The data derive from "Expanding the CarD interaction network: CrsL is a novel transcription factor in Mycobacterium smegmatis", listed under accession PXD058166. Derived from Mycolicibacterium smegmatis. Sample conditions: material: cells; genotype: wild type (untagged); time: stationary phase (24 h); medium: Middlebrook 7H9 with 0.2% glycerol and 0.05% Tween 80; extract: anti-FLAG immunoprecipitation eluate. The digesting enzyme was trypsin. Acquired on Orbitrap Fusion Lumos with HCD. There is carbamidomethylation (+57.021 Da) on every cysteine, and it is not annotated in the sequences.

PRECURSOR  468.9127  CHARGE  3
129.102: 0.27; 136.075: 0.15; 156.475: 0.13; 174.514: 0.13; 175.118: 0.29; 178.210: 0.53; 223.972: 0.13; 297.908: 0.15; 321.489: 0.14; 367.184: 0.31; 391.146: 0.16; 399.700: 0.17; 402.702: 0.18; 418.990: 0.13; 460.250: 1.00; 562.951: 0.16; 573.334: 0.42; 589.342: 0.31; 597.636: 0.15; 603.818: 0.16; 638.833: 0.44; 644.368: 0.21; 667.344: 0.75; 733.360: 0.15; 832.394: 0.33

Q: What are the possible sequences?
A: {"AGAEREFALGVER": "99%"}

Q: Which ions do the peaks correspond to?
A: {"175.118": "y1", "460.250": "y4", "573.334": "y5", "638.833": "y11 2+", "644.368": "y6", "667.344": "y12 2+", "832.394": "b8"}